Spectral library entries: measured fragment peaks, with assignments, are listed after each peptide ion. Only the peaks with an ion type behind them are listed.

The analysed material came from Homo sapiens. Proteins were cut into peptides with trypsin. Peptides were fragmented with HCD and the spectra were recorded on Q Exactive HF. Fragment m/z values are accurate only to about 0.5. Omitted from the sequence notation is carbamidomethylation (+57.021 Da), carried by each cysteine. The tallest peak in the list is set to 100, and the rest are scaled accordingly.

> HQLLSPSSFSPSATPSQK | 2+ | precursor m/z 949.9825
129.14 / 8 (y1-H2O); 147.15 / 6 (y1); 248.13 / 16 (b2-H2O); 249.05 / 43 (b2-NH3); 266.15 / 100 (b2); 275.19 / 16 (y2)
344.15 / 29 (y3-H2O); 361.14 / 49 (b3-H2O); 379.20 / 48 (b3); 380.22 / 9 (b3 M+1); 441.23 / 18 (y4-H2O); 459.25 / 76 (y4)
460.22 / 25 (y4 M+1); 492.25 / 17 (b4); 493.20 / 7 (b4 M+1); 542.20 / 5 (y5-H2O); 560.31 / 18 (y5); 561.36 / 21 (b5-H2O)
579.30 / 16 (b5); 631.32 / 7 (y6); 797.46 / 8 (y8-H2O); 815.36 / 40 (y8); 816.26 / 14 (y8 M+1); 832.38 / 4 (b8-H2O)
850.38 / 5 (b8); 884.46 / 4 (y9-H2O); 902.42 / 13 (y9); 1066.47 / 9 (b10-H2O); 1084.55 / 5 (b10); 1320.62 / 15 (y13)
1407.63 / 8 (y14)
Match probability: 99%